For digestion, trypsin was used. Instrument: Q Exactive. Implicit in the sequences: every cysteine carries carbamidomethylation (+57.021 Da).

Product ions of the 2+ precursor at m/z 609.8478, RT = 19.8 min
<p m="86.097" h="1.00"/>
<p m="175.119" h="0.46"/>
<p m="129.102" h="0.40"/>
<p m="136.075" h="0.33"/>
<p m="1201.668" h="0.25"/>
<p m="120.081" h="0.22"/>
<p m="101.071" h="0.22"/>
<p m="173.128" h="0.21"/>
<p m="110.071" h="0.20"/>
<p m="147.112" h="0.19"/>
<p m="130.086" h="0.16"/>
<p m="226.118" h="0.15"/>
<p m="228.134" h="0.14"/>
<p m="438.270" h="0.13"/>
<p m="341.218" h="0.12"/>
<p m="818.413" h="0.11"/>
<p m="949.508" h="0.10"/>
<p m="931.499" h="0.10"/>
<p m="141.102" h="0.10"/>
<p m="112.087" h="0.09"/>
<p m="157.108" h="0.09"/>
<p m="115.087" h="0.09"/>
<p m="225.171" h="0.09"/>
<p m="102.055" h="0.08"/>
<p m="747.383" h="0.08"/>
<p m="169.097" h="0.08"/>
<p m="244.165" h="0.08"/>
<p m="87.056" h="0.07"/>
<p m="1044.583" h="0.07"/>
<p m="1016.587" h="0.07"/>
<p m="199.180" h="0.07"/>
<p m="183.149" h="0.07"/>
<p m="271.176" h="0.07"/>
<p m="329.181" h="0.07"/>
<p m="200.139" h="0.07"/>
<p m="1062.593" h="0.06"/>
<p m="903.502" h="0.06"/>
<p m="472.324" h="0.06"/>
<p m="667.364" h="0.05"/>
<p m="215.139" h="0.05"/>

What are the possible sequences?
RLYQELQIR
Confidence: 90%
Not ruled out: none close

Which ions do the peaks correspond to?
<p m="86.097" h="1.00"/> [imm L/I]
<p m="175.119" h="0.46"/> [y1]
<p m="129.102" h="0.40"/> [unassigned]
<p m="136.075" h="0.33"/> [imm Y]
<p m="1201.668" h="0.25"/> [unassigned]
<p m="120.081" h="0.22"/> [unassigned]
<p m="101.071" h="0.22"/> [imm Q]
<p m="173.128" h="0.21"/> [unassigned]
<p m="110.071" h="0.20"/> [unassigned]
<p m="147.112" h="0.19"/> [unassigned]
<p m="130.086" h="0.16"/> [unassigned]
<p m="226.118" h="0.15"/> [unassigned]
<p m="228.134" h="0.14"/> [unassigned]
<p m="438.270" h="0.13"/> [unassigned]
<p m="341.218" h="0.12"/> [unassigned]
<p m="818.413" h="0.11"/> [unassigned]
<p m="949.508" h="0.10"/> [y7]
<p m="931.499" h="0.10"/> [b7]
<p m="141.102" h="0.10"/> [unassigned]
<p m="112.087" h="0.09"/> [imm R-NH3]
<p m="157.108" h="0.09"/> [y1-H2O]
<p m="115.087" h="0.09"/> [unassigned]
<p m="225.171" h="0.09"/> [unassigned]
<p m="102.055" h="0.08"/> [imm E]
<p m="747.383" h="0.08"/> [unassigned]
<p m="169.097" h="0.08"/> [unassigned]
<p m="244.165" h="0.08"/> [unassigned]
<p m="87.056" h="0.07"/> [unassigned]
<p m="1044.583" h="0.07"/> [b8]
<p m="1016.587" h="0.07"/> [a8]
<p m="199.180" h="0.07"/> [unassigned]
<p m="183.149" h="0.07"/> [unassigned]
<p m="271.176" h="0.07"/> [y2-NH3]
<p m="329.181" h="0.07"/> [unassigned]
<p m="200.139" h="0.07"/> [unassigned]
<p m="1062.593" h="0.06"/> [y8]
<p m="903.502" h="0.06"/> [a7]
<p m="472.324" h="0.06"/> [unassigned]
<p m="667.364" h="0.05"/> [unassigned]
<p m="215.139" h="0.05"/> [unassigned]

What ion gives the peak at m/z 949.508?
The peak at m/z 949.508 is y7: the last 7 residues (YQELQIR), charge 1+.

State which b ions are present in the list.
b7 and b8.